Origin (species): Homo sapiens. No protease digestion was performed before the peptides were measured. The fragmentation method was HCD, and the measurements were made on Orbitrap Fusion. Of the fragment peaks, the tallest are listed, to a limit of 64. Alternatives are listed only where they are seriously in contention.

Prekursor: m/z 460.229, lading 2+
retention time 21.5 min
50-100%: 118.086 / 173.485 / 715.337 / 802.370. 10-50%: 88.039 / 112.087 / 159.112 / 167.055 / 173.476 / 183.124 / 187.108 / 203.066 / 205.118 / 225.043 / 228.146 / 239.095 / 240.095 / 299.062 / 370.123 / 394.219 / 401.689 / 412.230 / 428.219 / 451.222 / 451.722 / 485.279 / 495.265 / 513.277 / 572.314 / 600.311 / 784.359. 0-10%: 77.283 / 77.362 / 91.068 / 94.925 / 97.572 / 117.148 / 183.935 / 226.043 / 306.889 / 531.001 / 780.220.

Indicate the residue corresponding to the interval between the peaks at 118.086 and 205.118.
They sit 87.032 apart, and that matches serine (S) (residue mass 87.032).

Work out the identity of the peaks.
y(1): 118.086
y(2): 205.118
b(2): 228.146
b(4): 412.230
b(5): 513.277
b(6): 600.311
b(7): 715.337
b(8): 802.370
b(8)++: 401.689
y(2)-H2O: 187.108
b(4)-H2O: 394.219
b(5)-H2O: 495.265
b(8)-H2O: 784.359
a(6): 572.314
precursor-H2O++: 451.222
int. SD: 203.066
Imm-D: 88.039
Imm-R-NH3: 112.087

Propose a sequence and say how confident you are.
1. RAPSTSDSV (confidence 0.99)

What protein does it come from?
Transcription elongation factor A protein 1 (TCEA1, P23193), residues 132 to 140.

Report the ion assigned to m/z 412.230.
That's b(4) at m/z 412.230, in other words the first 4 residues (RAPS), charge 1+.